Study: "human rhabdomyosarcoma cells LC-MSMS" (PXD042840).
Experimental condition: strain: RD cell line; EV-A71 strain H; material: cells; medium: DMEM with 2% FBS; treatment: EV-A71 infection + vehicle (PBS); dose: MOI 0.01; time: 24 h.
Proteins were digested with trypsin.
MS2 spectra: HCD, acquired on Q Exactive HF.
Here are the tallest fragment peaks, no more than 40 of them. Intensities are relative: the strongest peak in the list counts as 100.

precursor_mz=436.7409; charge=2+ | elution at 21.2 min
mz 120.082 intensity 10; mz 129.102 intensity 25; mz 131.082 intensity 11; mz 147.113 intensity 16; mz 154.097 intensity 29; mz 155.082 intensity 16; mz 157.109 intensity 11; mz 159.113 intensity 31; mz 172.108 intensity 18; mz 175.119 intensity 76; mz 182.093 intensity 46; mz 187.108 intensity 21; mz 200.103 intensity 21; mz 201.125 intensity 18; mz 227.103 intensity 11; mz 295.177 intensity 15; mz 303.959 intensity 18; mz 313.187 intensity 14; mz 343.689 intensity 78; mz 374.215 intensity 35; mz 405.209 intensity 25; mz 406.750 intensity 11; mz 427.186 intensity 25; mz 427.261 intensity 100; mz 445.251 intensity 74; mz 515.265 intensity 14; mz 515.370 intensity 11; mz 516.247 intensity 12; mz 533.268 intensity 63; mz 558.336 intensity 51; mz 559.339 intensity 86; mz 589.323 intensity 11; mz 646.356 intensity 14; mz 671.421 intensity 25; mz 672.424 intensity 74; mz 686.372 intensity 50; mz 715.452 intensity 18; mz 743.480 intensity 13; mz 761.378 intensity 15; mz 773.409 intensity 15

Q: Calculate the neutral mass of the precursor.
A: The calculation (m/z − 1.00728) × 2 returns 871.467 Da.

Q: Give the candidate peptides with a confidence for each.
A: VSPEEAIK [almost certain]

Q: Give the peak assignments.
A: 129.102: y1-H2O | 147.113: y1 | 159.113: a2 | 187.108: b2 | 343.689: y6 2+ | 589.323: y5 | 686.372: y6 | 773.409: y7
Likely also present: QAILAAQR/2 at m/z 435.76, with 175.119: y1 | 200.103: b2 | 313.187: b3 | 374.215: y3 | 445.251: y4 | 558.336: y5 | 671.421: y6